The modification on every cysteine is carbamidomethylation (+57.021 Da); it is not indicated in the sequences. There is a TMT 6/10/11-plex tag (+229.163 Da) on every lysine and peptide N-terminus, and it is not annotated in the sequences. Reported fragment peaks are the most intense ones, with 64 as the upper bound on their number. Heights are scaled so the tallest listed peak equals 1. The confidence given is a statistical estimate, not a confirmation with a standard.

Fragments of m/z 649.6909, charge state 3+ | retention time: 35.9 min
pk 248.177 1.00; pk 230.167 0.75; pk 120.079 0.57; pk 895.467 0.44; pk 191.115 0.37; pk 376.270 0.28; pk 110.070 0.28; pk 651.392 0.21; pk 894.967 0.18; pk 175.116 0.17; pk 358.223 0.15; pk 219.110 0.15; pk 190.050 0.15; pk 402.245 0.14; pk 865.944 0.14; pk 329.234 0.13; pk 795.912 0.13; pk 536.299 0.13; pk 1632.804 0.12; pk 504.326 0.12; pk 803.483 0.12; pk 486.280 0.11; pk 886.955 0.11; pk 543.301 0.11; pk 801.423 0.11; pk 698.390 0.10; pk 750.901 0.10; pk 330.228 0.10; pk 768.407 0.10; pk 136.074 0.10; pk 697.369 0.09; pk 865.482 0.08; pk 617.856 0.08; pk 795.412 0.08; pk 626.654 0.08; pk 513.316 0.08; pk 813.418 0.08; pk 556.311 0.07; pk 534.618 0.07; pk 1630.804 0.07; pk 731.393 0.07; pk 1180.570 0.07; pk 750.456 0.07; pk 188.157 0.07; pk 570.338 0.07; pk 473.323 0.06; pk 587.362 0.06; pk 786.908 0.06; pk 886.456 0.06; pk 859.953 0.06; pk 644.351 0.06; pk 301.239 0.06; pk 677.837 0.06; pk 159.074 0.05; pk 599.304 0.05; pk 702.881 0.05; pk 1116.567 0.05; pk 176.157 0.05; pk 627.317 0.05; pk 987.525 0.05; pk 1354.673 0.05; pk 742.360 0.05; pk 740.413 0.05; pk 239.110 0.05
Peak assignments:
376.270  y1 +K
504.326  y2 +Q
651.392  y3 +F
750.456  y4 +V
865.482  y5 +D
702.881  y11^2+
731.393  y12^2+ +G
358.223  b1 +Q
486.280  b2 +Q
543.301  b3 +G
697.369  b5 +PG
768.407  b6 +A
599.304  b10^2+
786.908  y13-NH3^2+
1180.570  b10-NH3
330.228  a1
740.413  a6
120.079  imm. F
230.167  intact tag
Top candidate: QQGPGAGTRDVFQK
Posterior probability: 99%
Mods: only the fixed ones; Chemical formula: C79[13C]8H141N23[15N]2O25; Mass error: -11.8 ppm; Explained intensity: 35%; Backbone bonds with an ion: 10 of 13; Measured neutral mass: 1946.051 Da; Order not fixed by the main ion series: P4-G5, G7-R9

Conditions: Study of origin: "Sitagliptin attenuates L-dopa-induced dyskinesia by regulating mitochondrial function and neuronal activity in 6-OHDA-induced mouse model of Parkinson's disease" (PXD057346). The sample is from Mus musculus. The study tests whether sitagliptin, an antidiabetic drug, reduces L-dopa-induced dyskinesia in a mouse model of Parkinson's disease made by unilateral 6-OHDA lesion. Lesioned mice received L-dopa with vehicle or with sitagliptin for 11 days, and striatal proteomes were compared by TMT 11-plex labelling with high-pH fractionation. Sample details: run type: fraction series; material: striatum; mixed conditions: vehicle + L-dopa and sitagliptin + L-dopa; fraction: fraction 01. Digestion protease: trypsin. Spectra were recorded on Orbitrap Exploris 240 using HCD fragmentation.